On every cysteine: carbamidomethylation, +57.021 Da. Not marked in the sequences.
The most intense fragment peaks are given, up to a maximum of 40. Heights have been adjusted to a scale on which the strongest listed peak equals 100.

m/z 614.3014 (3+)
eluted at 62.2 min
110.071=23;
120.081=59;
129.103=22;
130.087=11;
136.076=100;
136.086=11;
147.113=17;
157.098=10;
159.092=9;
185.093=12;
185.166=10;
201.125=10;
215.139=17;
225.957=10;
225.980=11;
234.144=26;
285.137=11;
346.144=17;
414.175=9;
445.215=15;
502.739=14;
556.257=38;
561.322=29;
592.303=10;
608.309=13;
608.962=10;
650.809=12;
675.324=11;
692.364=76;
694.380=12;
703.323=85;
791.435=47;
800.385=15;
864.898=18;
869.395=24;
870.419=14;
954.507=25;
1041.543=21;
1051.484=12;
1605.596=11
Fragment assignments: H immonium 110.071 | F immonium 120.081 | y1-H2O 129.103 | y1-NH3 130.087 | Y immonium 136.076 | y1 147.113 | internal PS-CO 157.098 | internal PS 185.093 | internal IS 201.125 | y4-NH3(2+) 215.139 | y2 234.144 | b2 285.137 | internal VMD 346.144 | b3 414.175 | internal VMDV 445.215 | b5 556.257 | y5 561.322 | parent-H2O(3+) 608.309 | a6 675.324 | y6 692.364 | b6 703.323 | y7 791.435 | b7 800.385 | b8-H2O 869.395 | y8 954.507 | y9 1041.543
Best hit: FHEAAFPSYVMDVISK
Estimated probability: 0.99
Next best: none in contention
Modified residues: none
Formula: C86H125N19O24S
Theoretical neutral mass: 1839.8866 Da
Precursor mass error: -2.3 ppm
Bond coverage: 11 of 15
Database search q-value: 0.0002

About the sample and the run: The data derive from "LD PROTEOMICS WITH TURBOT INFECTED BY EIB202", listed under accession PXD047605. The sample material stems from Scophthalmus maximus. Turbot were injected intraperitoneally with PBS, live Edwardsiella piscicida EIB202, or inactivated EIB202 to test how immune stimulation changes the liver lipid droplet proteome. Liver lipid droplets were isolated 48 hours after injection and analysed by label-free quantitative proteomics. Recorded for this sample: material: liver lipid droplets; time: 48 hours post-injection; treatment: PBS injection (control). The protein sample was treated with trypsin for digestion. MS instrument: Q Exactive HF | fragmentation: HCD.